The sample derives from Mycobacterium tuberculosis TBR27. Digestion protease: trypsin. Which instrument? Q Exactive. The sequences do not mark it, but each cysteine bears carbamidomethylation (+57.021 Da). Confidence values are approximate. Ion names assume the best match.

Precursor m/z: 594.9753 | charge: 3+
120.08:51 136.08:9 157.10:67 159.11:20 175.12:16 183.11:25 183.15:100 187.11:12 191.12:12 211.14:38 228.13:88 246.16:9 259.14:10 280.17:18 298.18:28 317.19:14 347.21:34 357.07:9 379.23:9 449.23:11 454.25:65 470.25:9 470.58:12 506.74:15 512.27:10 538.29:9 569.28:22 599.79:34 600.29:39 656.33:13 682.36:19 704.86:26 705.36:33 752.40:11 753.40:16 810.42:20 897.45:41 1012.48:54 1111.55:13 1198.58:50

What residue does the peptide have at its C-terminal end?
Arginine, written R.

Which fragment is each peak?
175.12 (y1 +R), 246.16 (y2 +A), 317.19 (y3 +A), 454.25 (y4 +H), 569.28 (y5 +D), 682.36 (y6 +L), 753.40 (y7 +A), 810.42 (y8 +G), 897.45 (y9 +S), 449.23 (y9 2+), 1012.48 (y10 +D), 506.74 (y10 2+), 1111.55 (y11 +V), 1198.58 (y12 +S), 599.79 (y12 2+), 656.33 (y13 2+ +I), 704.86 (y14 2+ +P), 157.10 (b2 +VG), 228.13 (b3 +A), 159.11 (internal SV-CO), 183.15 (internal PI-CO), 187.11 (internal SV), 211.14 (internal PI), 280.17 (internal PIS-H2O), 298.18 (internal PIS), 512.27 (internal PISVD), 120.08 (immonium F), 600.29 (y12 2+ isotope), 705.36 (y14 2+ isotope)

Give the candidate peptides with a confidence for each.
VGAFPISVDSGALDHAAR
Confidence: very high, 99%

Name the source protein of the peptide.
Trehalose-6-phosphate synthase (otsA, P9WN11), residues 260 to 277.

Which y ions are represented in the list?
y1, y2, y3, y4, y5, y6, y7, y8, y9, y10, y11, y12, y13 and y14.